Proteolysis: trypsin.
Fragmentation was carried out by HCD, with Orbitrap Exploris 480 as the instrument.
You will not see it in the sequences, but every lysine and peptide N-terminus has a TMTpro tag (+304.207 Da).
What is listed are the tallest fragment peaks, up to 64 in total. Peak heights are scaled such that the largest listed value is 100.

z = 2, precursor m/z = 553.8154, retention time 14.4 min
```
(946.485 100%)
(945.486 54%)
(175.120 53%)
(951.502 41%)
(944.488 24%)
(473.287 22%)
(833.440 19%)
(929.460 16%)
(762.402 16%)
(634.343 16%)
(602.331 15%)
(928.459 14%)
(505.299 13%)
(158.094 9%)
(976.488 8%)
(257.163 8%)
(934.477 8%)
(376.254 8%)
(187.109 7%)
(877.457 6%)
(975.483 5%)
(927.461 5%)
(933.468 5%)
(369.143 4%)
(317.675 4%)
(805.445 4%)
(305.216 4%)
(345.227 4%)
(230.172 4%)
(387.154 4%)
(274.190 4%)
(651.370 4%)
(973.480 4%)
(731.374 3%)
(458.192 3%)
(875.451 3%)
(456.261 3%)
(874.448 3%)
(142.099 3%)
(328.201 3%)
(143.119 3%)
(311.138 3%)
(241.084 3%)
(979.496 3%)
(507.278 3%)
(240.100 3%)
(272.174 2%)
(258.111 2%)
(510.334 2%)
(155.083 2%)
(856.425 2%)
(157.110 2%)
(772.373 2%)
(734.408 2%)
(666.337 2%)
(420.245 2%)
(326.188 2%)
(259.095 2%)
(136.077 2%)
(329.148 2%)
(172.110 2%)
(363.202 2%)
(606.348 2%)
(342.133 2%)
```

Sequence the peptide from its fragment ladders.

The precursor ion at m/z 553.8154 carries charge 2+, so its neutral mass is 1105.616 Da.

In the y series, reading runs from the C-terminus and begins at water plus a proton (19.018):
y1 175.120: +156.102 = R
y2 274.190: +99.070 = V
y3 345.227: +71.037 = A
y4 473.287: +128.060 = Q
y5 602.331: +129.044 = E
y6 731.374: +129.043 = E
Interval from the last y ion to the full peptide (MH+): 375.25 = A with the terminal +304.21

b-ion series, N-terminus onward, starting at 1.007 (a proton):
b1 376.254: +375.247 = A with the terminal +304.21
b2 505.299: +129.045 = E
b3 634.343: +129.044 = E
b4 762.402: +128.059 = Q
b5 833.440: +71.038 = A
From the last b ion to the whole peptide (MH+, less water): 255.17 = a gap (could be R + V, in either order)

For the matched peptide, AEEQAVR, the calculated mass is 1105.605 Da.

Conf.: 99%
Matched peaks:
157.110,y1-18
158.094,y1-17
175.120,y1
257.163,y2-17
274.190,y2
305.216,intact tag
311.138,int. EQA-18
328.201,y3-17
329.148,int. EQA
345.227,y3
369.143,int. EEQ-18
376.254,b1
387.154,int. EEQ
456.261,y4-17
458.192,int. EEQA
473.287,y4
505.299,b2
602.331,y5
606.348,a3
634.343,b3
731.374,y6
734.408,a4
762.402,b4
805.445,a5
833.440,b5